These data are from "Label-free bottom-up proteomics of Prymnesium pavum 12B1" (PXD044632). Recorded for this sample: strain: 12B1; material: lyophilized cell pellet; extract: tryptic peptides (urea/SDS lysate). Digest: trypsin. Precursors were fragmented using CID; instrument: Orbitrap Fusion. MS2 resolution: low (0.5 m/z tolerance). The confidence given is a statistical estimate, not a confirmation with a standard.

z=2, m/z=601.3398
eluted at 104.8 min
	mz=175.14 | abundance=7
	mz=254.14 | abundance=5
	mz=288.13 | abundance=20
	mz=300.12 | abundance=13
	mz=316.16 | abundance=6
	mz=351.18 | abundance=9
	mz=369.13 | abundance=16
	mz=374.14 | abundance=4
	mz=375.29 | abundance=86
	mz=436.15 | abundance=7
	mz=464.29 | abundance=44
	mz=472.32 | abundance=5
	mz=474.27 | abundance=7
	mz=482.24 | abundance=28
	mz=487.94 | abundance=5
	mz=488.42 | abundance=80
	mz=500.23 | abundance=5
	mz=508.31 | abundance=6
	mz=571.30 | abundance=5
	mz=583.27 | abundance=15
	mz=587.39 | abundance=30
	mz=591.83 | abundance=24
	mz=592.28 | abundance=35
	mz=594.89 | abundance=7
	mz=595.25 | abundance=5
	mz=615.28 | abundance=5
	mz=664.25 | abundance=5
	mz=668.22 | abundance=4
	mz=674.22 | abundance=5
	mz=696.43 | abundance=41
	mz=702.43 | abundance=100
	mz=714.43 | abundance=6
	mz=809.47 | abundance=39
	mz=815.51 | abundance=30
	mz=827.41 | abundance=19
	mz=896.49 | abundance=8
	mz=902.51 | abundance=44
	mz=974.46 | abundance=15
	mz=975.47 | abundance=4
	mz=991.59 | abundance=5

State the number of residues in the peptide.
The peptide has 11 residues.

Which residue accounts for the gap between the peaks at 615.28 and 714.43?
The observed gap, 99.15, agrees with the residue mass of valine (V), 99.07.

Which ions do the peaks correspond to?
y(1) (175.14), y(2) (288.13), y(3) (375.29), y(4) (488.42), y(5) (587.39), y(6) (702.43), y(7) (815.51), y(8) (902.51), y(9) 2+ (508.31), b(3) (300.12), b(5) (500.23), b(6) (615.28), b(7) (714.43), b(8) (827.41), b(4)-H2O (369.13), b(5)-H2O (482.24), b(7)-H2O (696.43), b(8)-H2O (809.47), b(9)-H2O (896.49), a(5) (472.32), precursor-H2O 2+ (592.28)

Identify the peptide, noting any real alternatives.
EGLSLDVLSLR, 0.99

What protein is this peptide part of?
EF-hand domain-containing protein (AB1Y20_001298, A0AB34K7X4), residues 298 to 308.

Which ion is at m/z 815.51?
m/z 815.51 corresponds to y(7), i.e. the last 7 residues (LDVLSLR), charge 1+.

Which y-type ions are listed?
y1, y2, y3, y4, y5, y6, y7, y8 and y9.